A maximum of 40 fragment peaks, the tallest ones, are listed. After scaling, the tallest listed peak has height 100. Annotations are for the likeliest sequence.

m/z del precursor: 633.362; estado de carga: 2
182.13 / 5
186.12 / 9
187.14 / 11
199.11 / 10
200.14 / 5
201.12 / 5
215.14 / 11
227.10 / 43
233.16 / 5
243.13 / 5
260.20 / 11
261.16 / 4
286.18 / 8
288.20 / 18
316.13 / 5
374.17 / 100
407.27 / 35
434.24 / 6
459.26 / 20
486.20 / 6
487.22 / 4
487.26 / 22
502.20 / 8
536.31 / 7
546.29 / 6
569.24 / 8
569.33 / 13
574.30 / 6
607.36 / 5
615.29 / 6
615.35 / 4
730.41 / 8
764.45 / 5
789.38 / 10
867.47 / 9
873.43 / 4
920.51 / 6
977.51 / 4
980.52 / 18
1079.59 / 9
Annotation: a2 at 187.14, b2 at 215.14, b3 at 286.18, y8(2+) at 434.24, y5 at 546.29, b6 at 607.36, y7 at 730.41, y8 at 867.47, b9 at 920.51
Best hit: TLALHAIAEAQK
Probability correct: 0.99
Other contenders: none
Modified residues: none; Elemental formula: C56H96N16O17; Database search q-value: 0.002; Protein match: Protein RecA (recA, O52393); Location: 87-98; Taxon: Chlorobaculum tepidum; Measured neutral mass: 1264.709 Da; Residues the ladder does not order: T1-L2, A8-E9, A10-K12

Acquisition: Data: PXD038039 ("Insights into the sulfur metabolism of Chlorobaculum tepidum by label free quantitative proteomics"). Sample species: Chlorobaculum tepidum TLS. Sample details: material: whole cell lysate; time: 40 hours post incubation. The digest was prepared with trypsin. Which fragmentation method? HCD.